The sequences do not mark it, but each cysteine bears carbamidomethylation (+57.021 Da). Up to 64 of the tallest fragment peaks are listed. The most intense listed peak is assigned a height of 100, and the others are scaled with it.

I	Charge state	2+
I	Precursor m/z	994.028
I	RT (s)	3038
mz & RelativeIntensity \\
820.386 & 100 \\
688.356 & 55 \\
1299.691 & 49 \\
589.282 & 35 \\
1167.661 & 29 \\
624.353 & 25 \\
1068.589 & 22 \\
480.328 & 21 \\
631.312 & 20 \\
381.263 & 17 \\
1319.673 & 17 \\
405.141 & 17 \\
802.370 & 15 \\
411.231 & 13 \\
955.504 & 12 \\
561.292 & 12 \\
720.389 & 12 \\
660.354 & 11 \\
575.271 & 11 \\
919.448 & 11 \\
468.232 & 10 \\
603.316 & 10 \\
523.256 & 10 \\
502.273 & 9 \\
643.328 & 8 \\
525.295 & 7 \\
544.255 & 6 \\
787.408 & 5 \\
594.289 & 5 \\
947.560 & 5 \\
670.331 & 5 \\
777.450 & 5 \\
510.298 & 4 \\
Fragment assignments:
- y_5, 523.256
- b_5, 589.282
- y_6, 594.289
- b_6-CH4SO, 624.353
- int(PEALGY), 631.312
- a_6, 660.354
- b_6-H2O, 670.331
- b_6, 688.356
- y_8-H2O, 802.370
- y_8, 820.386
- y_9, 919.448
- b_9, 955.504
- b_10, 1068.589
- b_11, 1167.661
- y_13, 1299.691
ID: WAM[Oxidation]LAVPGILVPEALGYGN
Assignment confidence: tentative, 60%
Competing matches: W[Oxidation]AMLAVPGILVPEALGYGN [doubtful, 25%]
Same sequence; the site is what is uncertain.
Protein: Chlorophyll a-b binding protein 6, chloroplastic (LHCA1, Q01667)
Organism: Arabidopsis thaliana

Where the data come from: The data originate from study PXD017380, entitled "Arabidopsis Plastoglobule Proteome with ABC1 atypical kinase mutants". Taxonomy: Arabidopsis thaliana. The sample: strain: Col-0; time: 2.5 weeks growth; medium: soil, 16 hour photoperiod. The proteins were cleaved with trypsin. Acquisition instrument: Q Exactive.